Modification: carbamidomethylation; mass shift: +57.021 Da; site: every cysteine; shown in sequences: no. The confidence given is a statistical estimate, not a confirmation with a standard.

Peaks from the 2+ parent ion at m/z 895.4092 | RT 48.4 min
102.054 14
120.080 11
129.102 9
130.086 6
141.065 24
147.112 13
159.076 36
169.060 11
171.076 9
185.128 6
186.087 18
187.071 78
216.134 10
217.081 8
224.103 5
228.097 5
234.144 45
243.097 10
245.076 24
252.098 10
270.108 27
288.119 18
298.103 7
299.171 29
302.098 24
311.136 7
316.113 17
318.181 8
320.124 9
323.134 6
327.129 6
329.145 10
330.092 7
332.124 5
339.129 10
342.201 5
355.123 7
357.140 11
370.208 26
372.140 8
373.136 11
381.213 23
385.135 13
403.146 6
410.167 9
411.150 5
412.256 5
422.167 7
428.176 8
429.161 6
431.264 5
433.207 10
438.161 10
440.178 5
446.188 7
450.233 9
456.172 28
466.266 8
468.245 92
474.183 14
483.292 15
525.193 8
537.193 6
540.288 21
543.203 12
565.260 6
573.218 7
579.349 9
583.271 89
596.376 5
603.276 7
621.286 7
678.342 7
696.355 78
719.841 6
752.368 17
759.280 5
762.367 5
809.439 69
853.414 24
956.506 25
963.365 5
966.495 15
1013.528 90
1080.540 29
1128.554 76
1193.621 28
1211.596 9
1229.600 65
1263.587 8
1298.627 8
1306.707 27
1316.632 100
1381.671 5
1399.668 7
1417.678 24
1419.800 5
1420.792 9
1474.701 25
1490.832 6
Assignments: 102.054 is Imm-E, 120.080 is Imm-F, 129.102 is y1-H2O, 130.086 is y1-NH3, 147.112 is y1, 159.076 is a2, 169.060 is b2-H2O, 187.071 is b2, 216.134 is y2-H2O, 217.081 is TD internal, 234.144 is y2, 245.076 is DE internal, 288.119 is a3, 298.103 is b3-H2O, 302.098 is DEG internal, 316.113 is b3, 318.181 is GFL internal, 320.124 is DGF internal, 342.201 is LLD internal, 355.123 is b4-H2O, 373.136 is b4, 381.213 is y3, 403.146 is DEGT internal, 431.264 is GFLL internal, 433.207 is DGFL internal, 446.188 is a5, 450.233 is y4-H2O, 456.172 is b5-H2O, 468.245 is y4, 474.183 is b5, 543.203 is b6-H2O, 565.260 is y5-H2O, 583.271 is y5, 678.342 is y6-H2O, 696.355 is y6, 759.280 is b8-H2O, 809.439 is y7, 956.506 is y8, 963.365 is b10-H2O, 1013.528 is y9, 1128.554 is y10, 1211.596 is y11-H2O, 1229.600 is y11, 1298.627 is y12-H2O, 1316.632 is y12, 1399.668 is y13-H2O, 1417.678 is y13, 1474.701 is y14
Hits:
#1 ADEGTSTDGFLLDSFSK (firm)
Error: -0.9 ppm | Explained intensity: 69% | Backbone bonds with an ion: 15 of 16 | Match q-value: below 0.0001 | Residues the ladder does not order: A1-D2
Further peaks fit a co-eluting peptide: ANIAILLNITPDHLDR (2+), giving 186.087 is b2, 299.171 is b3, 370.208 is b4, 483.292 is b5, 540.288 is y4, 596.376 is b6, 752.368 is y6, 853.414 is y7, 966.495 is y8, 1080.540 is y9, 1193.621 is y10, 1306.707 is y11, 1419.800 is y12, 1490.832 is y13

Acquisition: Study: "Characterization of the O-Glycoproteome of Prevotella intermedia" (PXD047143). The sample under study is from Prevotella intermedia ATCC 25611 = DSM 20706. Experimental condition: strain: ATCC 25611. For digestion, trypsin was used. Instrument: Orbitrap Fusion Lumos.